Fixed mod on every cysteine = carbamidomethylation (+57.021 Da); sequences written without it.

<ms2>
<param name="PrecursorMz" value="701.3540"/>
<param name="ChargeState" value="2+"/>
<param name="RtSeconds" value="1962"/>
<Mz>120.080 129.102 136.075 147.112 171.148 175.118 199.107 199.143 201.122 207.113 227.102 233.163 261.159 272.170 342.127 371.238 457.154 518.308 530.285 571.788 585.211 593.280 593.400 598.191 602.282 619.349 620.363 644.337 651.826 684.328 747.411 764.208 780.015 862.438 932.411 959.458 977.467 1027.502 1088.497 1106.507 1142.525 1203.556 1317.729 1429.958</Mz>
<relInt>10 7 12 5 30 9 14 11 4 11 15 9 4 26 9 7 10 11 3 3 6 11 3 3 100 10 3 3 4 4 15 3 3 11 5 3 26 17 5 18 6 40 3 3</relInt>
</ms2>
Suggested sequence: VVPEDDQTFVPR [almost certain]
Mods: none; Elemental formula: C62H96N16O21; Theoretical neutral mass: 1400.6936 Da; Matched intensity: 77%; Cleavages seen: 10 of 11; Protein: Type VI secretion system protein TssA (CELE_T06D4.1, O16649); Residues the ladder does not order: none
Fragment ions: 602.282 (y10++) | 1203.556 (y10) | 171.148 (a2) | 272.170 (y2) | 977.467 (y8) | 1106.507 (y9) | 227.102 (int. PE) | 747.411 (y6) | 199.107 (int. PE-CO) | 518.308 (y4) | 593.280 (y10-H2O++) | 199.143 (b2) | 862.438 (y7) | 120.080 (Imm-F) | 619.349 (y5) | 457.154 (int. PEDD) | 175.118 (y1) | 342.127 (int. PED) | 371.238 (y3) | 585.211 (int. PEDDQ) | 1088.497 (y9-H2O) | 959.458 (y8-H2O)

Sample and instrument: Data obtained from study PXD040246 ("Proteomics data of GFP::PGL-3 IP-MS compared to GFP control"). Organism of origin: Caenorhabditis elegans. Recorded for this sample: material: embryos; treatment: heat stress (26 °C); extract: GFP-Trap immunoprecipitation. Protein cleavage by trypsin. Mass spectrometer Orbitrap Exploris 480, fragmentation HCD.